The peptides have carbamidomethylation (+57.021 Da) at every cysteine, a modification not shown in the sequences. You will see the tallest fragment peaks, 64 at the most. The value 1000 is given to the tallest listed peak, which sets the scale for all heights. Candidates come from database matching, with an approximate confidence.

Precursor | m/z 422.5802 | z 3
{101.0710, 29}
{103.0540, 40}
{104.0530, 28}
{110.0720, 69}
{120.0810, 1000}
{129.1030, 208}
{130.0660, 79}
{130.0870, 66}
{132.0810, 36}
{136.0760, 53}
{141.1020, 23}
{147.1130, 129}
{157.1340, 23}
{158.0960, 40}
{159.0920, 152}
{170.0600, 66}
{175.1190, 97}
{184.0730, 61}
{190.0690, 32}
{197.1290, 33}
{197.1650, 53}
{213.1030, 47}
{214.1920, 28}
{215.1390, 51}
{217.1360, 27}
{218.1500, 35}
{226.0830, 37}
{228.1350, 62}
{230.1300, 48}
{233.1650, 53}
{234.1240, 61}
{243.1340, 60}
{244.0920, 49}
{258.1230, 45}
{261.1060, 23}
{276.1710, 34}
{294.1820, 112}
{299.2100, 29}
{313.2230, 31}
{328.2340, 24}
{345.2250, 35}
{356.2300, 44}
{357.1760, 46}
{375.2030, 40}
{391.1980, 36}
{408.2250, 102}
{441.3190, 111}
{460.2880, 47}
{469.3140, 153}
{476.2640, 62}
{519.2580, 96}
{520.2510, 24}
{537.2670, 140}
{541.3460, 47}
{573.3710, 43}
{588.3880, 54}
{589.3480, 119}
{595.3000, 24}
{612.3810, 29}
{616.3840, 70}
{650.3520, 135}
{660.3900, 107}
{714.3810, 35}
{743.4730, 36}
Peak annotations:
ion	m/z
y1	147.11
y2	294.18
y3	408.23
y4	537.27
y5	650.35
b3	299.21
b4	356.23
b5	469.31
b6	616.38
y1-H2O	129.10
y1-NH3	130.09
y2-H2O	276.17
y3-NH3	391.20
y4-H2O	519.26
b3-H2O++	141.10
a2	214.19
a4	328.23
a5	441.32
a6	588.39
internal LE-CO	215.14
internal EN-H2O	226.08
internal LGG	228.14
internal LE	243.13
internal EN	244.09
internal LEN	357.18
internal GGLF	375.20
immonium F	120.08
Interpretation: KLGGLFLENFK
Probability: 0.99
Elemental formula: C61H96N14O15
Theoretical neutral mass: 1264.7180 Da
Error: +0.6 ppm
Share of listed intensity explained: 61%
Bonds covered: 8 of 10
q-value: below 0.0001
Protein: Phosphoenolpyruvate carboxykinase (ATP) (acu-6, Q7RVS9)
Residues: 578-588

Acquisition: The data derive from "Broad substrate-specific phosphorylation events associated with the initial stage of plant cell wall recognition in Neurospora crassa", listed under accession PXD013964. The specimen is from Neurospora crassa. The sample: strain: FGSC 2489; genotype: wild type; medium: Vogel's salts, pre-grown on 2% sucrose; treatment: D-galacturonic acid + L-rhamnose; dose: 1 mM each; time: 2 minute. Digestion protease: trypsin. Data were collected on Q Exactive.